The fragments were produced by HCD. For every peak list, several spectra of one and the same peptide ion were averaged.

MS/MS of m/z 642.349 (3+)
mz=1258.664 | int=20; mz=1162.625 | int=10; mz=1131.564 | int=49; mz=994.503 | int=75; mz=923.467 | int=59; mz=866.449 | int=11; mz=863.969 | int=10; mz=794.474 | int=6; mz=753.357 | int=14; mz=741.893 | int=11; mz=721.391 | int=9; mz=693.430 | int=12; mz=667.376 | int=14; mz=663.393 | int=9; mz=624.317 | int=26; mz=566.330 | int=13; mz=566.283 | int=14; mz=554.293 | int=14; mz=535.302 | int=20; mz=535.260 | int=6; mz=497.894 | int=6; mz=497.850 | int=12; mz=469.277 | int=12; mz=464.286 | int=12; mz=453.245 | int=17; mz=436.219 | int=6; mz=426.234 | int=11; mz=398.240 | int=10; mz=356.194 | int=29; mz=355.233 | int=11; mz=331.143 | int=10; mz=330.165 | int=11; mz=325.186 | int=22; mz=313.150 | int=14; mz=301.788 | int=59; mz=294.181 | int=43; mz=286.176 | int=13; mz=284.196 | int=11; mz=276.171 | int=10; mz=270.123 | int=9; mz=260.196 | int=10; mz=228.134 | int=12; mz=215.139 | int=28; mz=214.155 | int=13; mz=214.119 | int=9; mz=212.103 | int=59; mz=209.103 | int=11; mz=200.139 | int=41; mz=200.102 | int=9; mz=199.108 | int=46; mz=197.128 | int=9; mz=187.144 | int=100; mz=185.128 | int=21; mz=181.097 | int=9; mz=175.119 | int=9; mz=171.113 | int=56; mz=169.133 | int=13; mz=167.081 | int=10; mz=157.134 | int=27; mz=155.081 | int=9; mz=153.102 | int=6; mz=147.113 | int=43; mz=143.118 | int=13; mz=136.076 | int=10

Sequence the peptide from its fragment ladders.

The 3+ precursor ion, m/z 642.349, has neutral mass 1924.025 Da.

With water plus a proton (19.018) as the starting point, the y ladder from the C-terminus reads:
y1 147.113: +128.095 = K
y2 294.181: +147.068 = F
y4 464.286: +170.105 = perhaps A + V, or G + L/I (order unknown)
y ion 624.317: +160.031 = perhaps C + G (order unknown)
y ion 753.357: +129.040 = E
y ion 866.449: +113.092 = L/I
y ion 923.467: +57.018 = G
y ion 994.503: +71.036 = A
y ion 1131.564: +137.061 = H
y ion 1258.664: +127.100 = L/I(+14.02)
Beyond the last y ion, up to the whole peptide (MH+): 666.37 = an unassigned stretch

From a start of one proton (1.007), the b ions read from the N-terminal end:
b2 199.108: +198.101 = perhaps P + T (order unknown)
b3 313.150: +114.042 = N
b4 426.234: +113.084 = L/I
b5 554.293: +128.059 = Q
b6 667.376: +113.083 = L/I
b7 794.474: +127.098 = L/I(+14.02)

Partial sequence: [gap 198.101]NLQLL(+14.02)HAGLE[gap 160.031][gap 170.105]FK. Leu and Ile weigh the same, so both are written L.

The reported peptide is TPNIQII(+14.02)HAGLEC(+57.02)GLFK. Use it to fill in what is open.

198.101 Da is TP, whose residues add up to 198.100.
160.031 Da is C(+57.02), whose residues add up to 160.031.
170.105 Da is GL, whose residues add up to 170.106.
The whole peptide comes to 1924.024 Da, against 1924.025 measured.

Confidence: 99%
Fragment matches:
| m/z | ion |
|---|---|
| 147.113 | y1 |
| 294.181 | y2 |
| 464.286 | y4 |
| 624.317 | y5 |
| 753.357 | y6 |
| 866.449 | y7 |
| 923.467 | y8 |
| 994.503 | y9 |
| 1131.564 | y10 |
| 566.283 | y10^2+ |
| 1258.664 | y11 |
| 863.969 | y15^2+ |
| 199.108 | b2 |
| 313.150 | b3 |
| 426.234 | b4 |
| 554.293 | b5 |
| 667.376 | b6 |
| 794.474 | b7 |
| 276.171 | y2-H2O |
| 741.893 | y13-NH3^2+ |
| 181.097 | b2-H2O |
| 171.113 | a2 |
| 398.240 | a4 |
| 200.139 | internal NI-CO |
| 209.103 | internal HA |
| 212.103 | internal PN |
| 228.134 | internal NI |
| 325.186 | internal PNI |
| 331.143 | internal C(+57.02)GL |
| 355.233 | internal IQI |
| 356.194 | internal NIQ |
| 453.245 | internal PNIQ |
| 469.277 | internal NIQI |
| 566.330 | internal PNIQI |
| 693.430 | internal PNIQII(+14.02) |